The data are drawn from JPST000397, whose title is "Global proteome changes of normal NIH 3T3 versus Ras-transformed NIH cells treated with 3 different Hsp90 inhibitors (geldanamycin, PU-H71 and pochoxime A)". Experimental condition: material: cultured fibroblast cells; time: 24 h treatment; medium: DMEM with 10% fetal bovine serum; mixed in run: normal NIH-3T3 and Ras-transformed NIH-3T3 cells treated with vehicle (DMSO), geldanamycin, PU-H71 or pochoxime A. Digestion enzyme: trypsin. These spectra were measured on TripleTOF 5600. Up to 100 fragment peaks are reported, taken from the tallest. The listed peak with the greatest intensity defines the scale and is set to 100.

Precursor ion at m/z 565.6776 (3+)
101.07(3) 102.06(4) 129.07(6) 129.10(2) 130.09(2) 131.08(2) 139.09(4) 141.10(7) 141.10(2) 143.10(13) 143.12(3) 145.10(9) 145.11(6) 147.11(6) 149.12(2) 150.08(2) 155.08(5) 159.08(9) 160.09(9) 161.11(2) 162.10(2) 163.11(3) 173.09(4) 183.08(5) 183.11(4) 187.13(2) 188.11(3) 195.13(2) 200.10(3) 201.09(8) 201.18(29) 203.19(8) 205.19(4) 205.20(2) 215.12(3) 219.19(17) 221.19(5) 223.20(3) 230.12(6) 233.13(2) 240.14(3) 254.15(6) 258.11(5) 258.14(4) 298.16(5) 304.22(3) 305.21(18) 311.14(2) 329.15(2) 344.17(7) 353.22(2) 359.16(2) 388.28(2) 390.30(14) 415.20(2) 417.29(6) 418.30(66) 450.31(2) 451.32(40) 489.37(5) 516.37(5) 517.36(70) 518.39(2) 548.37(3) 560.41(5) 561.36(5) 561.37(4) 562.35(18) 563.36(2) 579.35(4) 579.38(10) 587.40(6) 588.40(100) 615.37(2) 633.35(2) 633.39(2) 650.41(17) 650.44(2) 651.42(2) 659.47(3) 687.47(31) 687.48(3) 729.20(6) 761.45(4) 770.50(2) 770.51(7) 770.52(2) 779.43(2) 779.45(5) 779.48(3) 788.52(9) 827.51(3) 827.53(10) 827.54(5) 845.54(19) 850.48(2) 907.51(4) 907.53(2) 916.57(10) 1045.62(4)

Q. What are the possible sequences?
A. (+304.21)-IVAVTGAEAQK(+304.21) - 99%

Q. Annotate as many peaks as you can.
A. 588.40 = b3, 517.36 = b2, 418.30 = b1, 451.32 = y1, 687.47 = b4, 845.54 = b6, 562.35 = y2-17, 305.21 = whole tag, 650.41 = y3, 390.30 = a1, 916.57 = b7, 579.38 = y2, 827.53 = b6-18, 159.08 = internal-TG, 788.52 = b5, 770.51 = b5-18, 129.07 = internal-GA, 560.41 = a3, 779.45 = y4, 561.36 = y2-18, 489.37 = a2, 1045.62 = b8, 258.14 = internal-VTG, 907.51 = y6, 761.45 = y4-18, 659.47 = a4, 200.10 = internal-AQ, 131.08 = internal-TG-28, 359.16 = internal-TGAE, 633.39 = y3-17, 850.48 = y5

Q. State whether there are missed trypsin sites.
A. The peptide contains none.

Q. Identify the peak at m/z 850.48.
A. The peak at m/z 850.48 is assigned to y5, which represents the last 5 residues (AEAQK), charge 1+.

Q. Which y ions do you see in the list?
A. y1, y2, y3, y4, y5 and y6.

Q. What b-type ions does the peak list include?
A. b1, b2, b3, b4, b5, b6, b7 and b8.